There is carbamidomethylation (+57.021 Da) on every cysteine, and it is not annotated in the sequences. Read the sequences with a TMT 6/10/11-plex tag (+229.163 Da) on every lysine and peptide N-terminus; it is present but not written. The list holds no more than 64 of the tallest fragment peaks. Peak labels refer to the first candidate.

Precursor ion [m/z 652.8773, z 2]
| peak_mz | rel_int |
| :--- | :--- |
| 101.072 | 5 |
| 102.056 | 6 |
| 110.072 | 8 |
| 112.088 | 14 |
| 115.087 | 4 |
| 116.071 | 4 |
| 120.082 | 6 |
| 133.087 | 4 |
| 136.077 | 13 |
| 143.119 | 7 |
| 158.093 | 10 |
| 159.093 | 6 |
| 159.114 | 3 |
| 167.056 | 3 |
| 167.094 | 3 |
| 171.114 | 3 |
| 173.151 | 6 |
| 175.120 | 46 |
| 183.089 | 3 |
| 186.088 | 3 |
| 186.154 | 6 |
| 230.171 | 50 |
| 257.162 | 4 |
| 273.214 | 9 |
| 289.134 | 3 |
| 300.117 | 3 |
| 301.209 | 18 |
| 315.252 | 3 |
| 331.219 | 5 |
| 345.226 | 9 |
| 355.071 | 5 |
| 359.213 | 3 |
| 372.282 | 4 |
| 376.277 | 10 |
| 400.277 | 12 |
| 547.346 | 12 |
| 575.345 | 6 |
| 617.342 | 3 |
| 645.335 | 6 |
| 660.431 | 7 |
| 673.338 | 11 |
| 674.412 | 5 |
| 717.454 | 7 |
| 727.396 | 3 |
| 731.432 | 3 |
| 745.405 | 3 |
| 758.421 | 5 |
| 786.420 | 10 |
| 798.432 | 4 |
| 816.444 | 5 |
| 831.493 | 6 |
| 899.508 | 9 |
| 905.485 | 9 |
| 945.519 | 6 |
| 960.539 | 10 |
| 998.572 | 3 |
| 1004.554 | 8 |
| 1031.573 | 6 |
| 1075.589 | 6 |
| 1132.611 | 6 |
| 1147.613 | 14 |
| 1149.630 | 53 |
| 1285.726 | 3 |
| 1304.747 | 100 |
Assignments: 102.056 = imm(E), 112.088 = imm(R-NH3), 120.082 = imm(F), 158.093 = y1-NH3, 175.120 = y1, 230.171 = whole tag, 257.162 = y2-NH3, 273.214 = a1, 301.209 = b1, 345.226 = y3, 372.282 = a2, 400.277 = b2, 547.346 = b3, 645.335 = y6, 660.431 = b4, 717.454 = b5, 758.421 = y7, 831.493 = b6, 905.485 = y8, 960.539 = b7, 1004.554 = y9, 1031.573 = b8
Candidates, best first:
1. AVFLGNEAVR (confidence 0.99)
PTMs: only the fixed ones
Chemical formula: C56[13C]4H98N15[15N]O16
Precursor error: -3.9 ppm
Intensity explained: 42%
Backbone bonds with an ion: 9 of 9
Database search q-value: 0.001
Protein match: NADH-quinone oxidoreductase (nuoG, Q0KCS4)
Species: Cupriavidus necator

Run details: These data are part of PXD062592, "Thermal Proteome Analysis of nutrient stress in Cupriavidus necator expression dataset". Sample species: Cupriavidus necator H16. Proteins were subjected to digestion with trypsin. Note that the instrument was Q Exactive. The peak lists were processed by MaxQuant, which moves fragments of known charge to their 1+ m/z.